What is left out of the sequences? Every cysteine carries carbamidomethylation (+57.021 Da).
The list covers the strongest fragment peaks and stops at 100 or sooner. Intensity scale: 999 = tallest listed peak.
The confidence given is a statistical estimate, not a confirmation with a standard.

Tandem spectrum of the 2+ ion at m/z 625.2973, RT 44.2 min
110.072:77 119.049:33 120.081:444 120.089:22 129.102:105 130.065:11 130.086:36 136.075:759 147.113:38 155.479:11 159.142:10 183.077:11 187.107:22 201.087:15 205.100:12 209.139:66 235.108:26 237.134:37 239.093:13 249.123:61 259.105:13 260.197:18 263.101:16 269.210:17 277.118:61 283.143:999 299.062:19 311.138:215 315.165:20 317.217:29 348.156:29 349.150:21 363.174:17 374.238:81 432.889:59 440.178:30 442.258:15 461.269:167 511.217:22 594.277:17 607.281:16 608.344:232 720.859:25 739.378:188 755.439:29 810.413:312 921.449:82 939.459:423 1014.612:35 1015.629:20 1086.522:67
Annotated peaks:
mz,ion
147.113,y1 +K
260.197,y2 +L
317.217,y3 +G
374.238,y4 +G
461.269,y5 +S
608.344,y6 +F
739.378,y7 +M
810.413,y8 +A
939.459,y9 +E
1086.522,y10 +F
311.138,b2 +YF
440.178,b3 +E
511.217,b4 +A
129.102,y1-H2O
130.086,y1-NH3
921.449,y9-H2O
283.143,a2
183.077,internal EA-H2O
201.087,internal EA
235.108,internal FS
249.123,internal FE-CO
259.105,internal FE-H2O
277.118,internal FE
315.165,internal SGGL
348.156,internal FEA
349.150,internal FSGG
120.081,Imm-F
136.075,Imm-Y
Possible sequences:
1) YFEAMFSGGLK (confidence 99%)
Modified residues: none | Theoretical neutral mass: 1248.5849 Da | Matched intensity: 88% | Backbone bonds with an ion: 10 of 10 | Protein match: Ectoderm-neural cortex protein 1 (ENC1, O14682) | Position in protein: 70-80 | Taxon: Homo sapiens | Order not shown by the fragments: none

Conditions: Material from Homo sapiens was analysed. The digest was prepared with trypsin. These are HCD spectra.